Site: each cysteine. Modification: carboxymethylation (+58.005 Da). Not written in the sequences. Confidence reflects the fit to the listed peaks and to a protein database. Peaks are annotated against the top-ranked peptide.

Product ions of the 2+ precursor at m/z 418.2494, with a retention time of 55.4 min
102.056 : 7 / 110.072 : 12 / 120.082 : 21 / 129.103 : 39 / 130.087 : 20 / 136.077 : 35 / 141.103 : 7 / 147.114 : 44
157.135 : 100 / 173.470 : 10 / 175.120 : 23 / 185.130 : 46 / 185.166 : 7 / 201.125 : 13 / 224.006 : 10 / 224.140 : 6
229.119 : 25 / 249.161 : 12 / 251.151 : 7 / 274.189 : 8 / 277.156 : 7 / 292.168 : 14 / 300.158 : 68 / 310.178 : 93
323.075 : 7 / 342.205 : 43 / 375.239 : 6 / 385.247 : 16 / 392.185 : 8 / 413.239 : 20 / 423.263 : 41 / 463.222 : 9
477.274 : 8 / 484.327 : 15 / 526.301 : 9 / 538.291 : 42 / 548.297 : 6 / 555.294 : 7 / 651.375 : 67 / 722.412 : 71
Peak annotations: 129.103 -> y1-18, 130.087 -> y1-17, 136.077 -> Y immonium, 147.114 -> y1, 157.135 -> a2, 185.130 -> b2, 201.125 -> internal LD-28, 229.119 -> internal LD, 249.161 -> internal LY-28, 277.156 -> internal LY, 292.168 -> y2-18, 300.158 -> internal ALD, 310.178 -> y2, 342.205 -> internal LDL, 385.247 -> a4, 392.185 -> internal DLY, 413.239 -> b4, 423.263 -> y3, 538.291 -> y4, 651.375 -> y5, 722.412 -> y6
Likeliest peptide: LALDLYK
Confidence: very strong, 99%
Next best: none
Modifications: none
Theoretical neutral mass: 834.4851 Da
Intensity explained: 82%
Bonds covered: 6 of 6

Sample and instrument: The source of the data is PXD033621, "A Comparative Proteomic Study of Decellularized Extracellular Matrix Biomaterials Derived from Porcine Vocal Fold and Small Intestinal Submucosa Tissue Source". Sample from Sus scrofa. Recorded for this sample: material: vocal fold; treatment: decellularized. Proteins were subjected to digestion with trypsin. Acquisition instrument: Orbitrap Fusion.